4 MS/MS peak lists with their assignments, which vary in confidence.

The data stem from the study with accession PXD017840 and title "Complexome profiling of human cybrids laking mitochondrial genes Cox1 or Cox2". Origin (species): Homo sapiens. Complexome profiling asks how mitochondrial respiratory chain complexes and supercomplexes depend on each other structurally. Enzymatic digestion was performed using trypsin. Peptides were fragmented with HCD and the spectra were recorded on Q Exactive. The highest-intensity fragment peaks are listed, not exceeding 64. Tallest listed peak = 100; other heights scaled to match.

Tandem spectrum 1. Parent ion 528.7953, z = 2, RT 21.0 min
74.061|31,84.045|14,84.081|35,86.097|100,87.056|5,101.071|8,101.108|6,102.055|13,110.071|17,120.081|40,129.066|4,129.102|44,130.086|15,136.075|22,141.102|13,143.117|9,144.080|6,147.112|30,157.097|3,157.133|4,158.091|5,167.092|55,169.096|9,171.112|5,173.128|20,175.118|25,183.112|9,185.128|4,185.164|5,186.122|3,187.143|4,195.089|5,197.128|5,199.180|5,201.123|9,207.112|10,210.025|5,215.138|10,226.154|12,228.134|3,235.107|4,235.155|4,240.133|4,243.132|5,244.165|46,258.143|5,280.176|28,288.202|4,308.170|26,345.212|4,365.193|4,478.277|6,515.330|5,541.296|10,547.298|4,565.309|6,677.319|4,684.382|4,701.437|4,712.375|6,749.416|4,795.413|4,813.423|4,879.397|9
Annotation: 147.112 = y1, 244.165 = y2, 345.212 = y3, 749.416 = y7, 308.170 = b2, 365.193 = b3, 478.277 = b4, 565.309 = b5, 712.375 = b6, 813.423 = b7, 129.102 = y1-H2O, 130.086 = y1-NH3, 226.154 = y2-H2O, 547.298 = b5-H2O, 795.413 = b7-H2O, 167.092 = a1, 280.176 = a2, 684.382 = a6, 143.117 = internal IG-CO, 171.112 = internal IG, 173.128 = internal IS-CO, 183.112 = internal IS-H2O, 201.123 = internal IS, 207.112 = internal SF-CO, 235.107 = internal SF, 240.133 = internal GIS-H2O, 258.143 = internal GIS, 74.061 = immonium T, 84.081 = immonium K-NH3, 86.097 = immonium L/I, 101.108 = immonium K, 110.071 = immonium H, 120.081 = immonium F
Candidate sequences:
* H(cam)IGISFTPK, 50%
* (cam)-HIGISFTPK, 35%
Organism: Homo sapiens

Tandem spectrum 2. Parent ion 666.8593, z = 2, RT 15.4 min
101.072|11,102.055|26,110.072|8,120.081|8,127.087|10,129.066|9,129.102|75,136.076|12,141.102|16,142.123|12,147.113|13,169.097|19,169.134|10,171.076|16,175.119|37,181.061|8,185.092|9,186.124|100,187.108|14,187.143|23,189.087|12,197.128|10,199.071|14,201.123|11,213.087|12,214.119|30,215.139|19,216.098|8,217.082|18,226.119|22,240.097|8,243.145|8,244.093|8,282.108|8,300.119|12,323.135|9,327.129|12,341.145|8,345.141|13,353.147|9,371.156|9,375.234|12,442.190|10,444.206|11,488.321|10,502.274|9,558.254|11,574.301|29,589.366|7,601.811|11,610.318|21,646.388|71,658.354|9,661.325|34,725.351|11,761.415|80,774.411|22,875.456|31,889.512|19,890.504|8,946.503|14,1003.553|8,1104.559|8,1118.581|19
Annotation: 175.119 = y1, 375.234 = y3, 488.321 = y4, 589.366 = y5, 646.388 = y6, 761.415 = y7, 889.512 = y8, 1003.553 = y9, 502.274 = y9++, 1118.581 = y10, 610.318 = y11++, 215.139 = b2, 444.206 = b4, 601.811 = y11-NH3++, 197.128 = b2-H2O, 187.143 = a2, 658.354 = precursor-NH3++
Candidate sequences:
* ITDNKDGTITVR, 99%
Calculated monoisotopic mass: 1331.7045 Da | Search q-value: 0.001 | Organism: Homo sapiens

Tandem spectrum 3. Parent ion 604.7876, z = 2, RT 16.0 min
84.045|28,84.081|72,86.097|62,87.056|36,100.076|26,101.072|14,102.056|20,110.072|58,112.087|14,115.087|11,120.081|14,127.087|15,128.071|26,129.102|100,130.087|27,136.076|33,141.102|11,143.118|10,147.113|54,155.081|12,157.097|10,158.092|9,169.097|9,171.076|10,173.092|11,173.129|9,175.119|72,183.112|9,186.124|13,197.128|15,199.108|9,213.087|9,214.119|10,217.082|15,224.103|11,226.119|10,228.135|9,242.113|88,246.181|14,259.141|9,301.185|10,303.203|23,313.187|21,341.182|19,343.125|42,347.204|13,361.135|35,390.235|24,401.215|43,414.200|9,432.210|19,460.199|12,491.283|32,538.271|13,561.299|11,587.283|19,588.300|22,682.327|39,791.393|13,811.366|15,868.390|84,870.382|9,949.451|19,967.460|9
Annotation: 175.119 = y1, 401.215 = y3, 538.271 = y4, 682.327 = y6, 811.366 = y7, 868.390 = y8, 967.460 = y9, 128.071 = b1, 242.113 = b2, 341.182 = b3, 158.092 = y1-NH3, 949.451 = y9-H2O, 224.103 = b2-H2O, 100.076 = a1, 214.119 = a2, 313.187 = a3, 84.045 = immonium E-H2O, 87.056 = immonium N, 102.056 = immonium E, 110.072 = immonium H, 112.087 = immonium R-NH3
Candidate sequences:
* (fo)-VNVGEGSHPER, 85%
Calculated monoisotopic mass: 1207.5582 Da | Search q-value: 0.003 | Organism: Homo sapiens

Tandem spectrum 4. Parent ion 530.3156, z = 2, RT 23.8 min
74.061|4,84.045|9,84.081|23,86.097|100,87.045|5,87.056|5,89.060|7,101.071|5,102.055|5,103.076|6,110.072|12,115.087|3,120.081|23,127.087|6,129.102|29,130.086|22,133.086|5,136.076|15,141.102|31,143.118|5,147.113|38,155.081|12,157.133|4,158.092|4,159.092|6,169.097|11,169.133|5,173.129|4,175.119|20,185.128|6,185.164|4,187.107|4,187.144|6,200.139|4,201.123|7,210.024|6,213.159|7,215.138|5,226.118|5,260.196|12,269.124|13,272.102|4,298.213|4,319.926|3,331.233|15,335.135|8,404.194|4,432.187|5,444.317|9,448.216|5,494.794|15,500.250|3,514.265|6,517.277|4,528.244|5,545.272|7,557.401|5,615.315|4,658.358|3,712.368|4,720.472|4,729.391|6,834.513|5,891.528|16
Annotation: 147.113 = y1, 260.196 = y2, 331.233 = y3, 444.317 = y4, 557.401 = y5, 720.472 = y6, 834.513 = y7, 891.528 = y8, 494.794 = y9++, 169.097 = b2, 226.118 = b3, 729.391 = b7, 129.102 = y1-H2O, 130.086 = y1-NH3, 712.368 = b7-NH3, 141.102 = a2, 127.087 = internal PG-CO, 155.081 = internal PG, 157.133 = internal IA-CO, 185.128 = internal IA, 269.124 = internal PGN, 298.213 = internal LIA, 335.135 = internal GNY, 432.187 = internal PGNY, 448.216 = internal GNYL, 545.272 = internal PGNYL, 658.358 = internal PGNYLI, 84.081 = immonium K-NH3, 86.097 = immonium L/I, 87.056 = immonium N, 136.076 = immonium Y
Candidate sequences:
* APGNYLIAIK, 99%
Calculated monoisotopic mass: 1058.6124 Da | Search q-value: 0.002 | Organism: Homo sapiens